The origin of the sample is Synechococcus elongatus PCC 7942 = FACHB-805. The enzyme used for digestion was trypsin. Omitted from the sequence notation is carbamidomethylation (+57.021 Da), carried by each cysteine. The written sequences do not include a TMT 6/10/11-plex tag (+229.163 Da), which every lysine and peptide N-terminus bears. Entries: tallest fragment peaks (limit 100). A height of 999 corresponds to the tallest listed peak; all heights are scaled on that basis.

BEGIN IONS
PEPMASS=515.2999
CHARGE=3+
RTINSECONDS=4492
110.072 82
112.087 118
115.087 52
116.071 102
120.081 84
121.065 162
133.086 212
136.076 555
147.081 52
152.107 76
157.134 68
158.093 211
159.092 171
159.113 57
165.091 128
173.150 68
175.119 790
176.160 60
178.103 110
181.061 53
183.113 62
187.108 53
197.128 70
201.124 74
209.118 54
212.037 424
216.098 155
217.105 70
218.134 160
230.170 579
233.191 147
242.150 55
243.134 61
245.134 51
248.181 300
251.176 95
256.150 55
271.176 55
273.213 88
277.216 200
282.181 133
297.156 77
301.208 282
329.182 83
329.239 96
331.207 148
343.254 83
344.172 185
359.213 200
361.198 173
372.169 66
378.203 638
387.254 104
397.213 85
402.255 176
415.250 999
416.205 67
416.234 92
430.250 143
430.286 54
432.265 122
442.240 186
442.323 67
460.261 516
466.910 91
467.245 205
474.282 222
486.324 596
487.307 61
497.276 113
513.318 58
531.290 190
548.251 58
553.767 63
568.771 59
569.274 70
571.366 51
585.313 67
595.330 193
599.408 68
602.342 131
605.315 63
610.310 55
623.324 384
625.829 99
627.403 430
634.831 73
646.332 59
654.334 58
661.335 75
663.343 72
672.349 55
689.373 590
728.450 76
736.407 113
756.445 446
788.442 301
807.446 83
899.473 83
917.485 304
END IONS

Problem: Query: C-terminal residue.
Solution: R = arginine.

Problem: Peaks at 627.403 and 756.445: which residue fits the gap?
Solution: Gap of 129.042 observed, consistent with residue mass 129.043 for glutamate (E).

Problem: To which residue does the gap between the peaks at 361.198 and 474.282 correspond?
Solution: They sit 113.084 apart, and that matches leucine or isoleucine (L/I) (residue mass 113.084).

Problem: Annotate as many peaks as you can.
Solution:
m/z 175.119: y1
m/z 361.198: y2
m/z 474.282: y3
m/z 602.342: y4
m/z 689.373: y5
m/z 788.442: y6
m/z 917.485: y7
m/z 301.208: b1
m/z 415.250: b2
m/z 627.403: b4
m/z 756.445: b5
m/z 158.093: y1-NH3
m/z 344.172: y2-NH3
m/z 585.313: y4-NH3
m/z 672.349: y5-NH3
m/z 899.473: y7-H2O
m/z 273.213: a1
m/z 387.254: a2
m/z 486.324: a3
m/z 599.408: a4
m/z 728.450: a5
m/z 329.182: int. SQL
m/z 112.087: imm. R-NH3
m/z 159.092: imm. W
m/z 230.170: cleaved tag

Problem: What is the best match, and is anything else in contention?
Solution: ANVLEVSQLWR, probability 0.99

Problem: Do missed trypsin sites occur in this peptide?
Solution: Count: 0.

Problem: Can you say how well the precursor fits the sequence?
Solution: +3.7 ppm, based on a calculated m/z of 515.2980.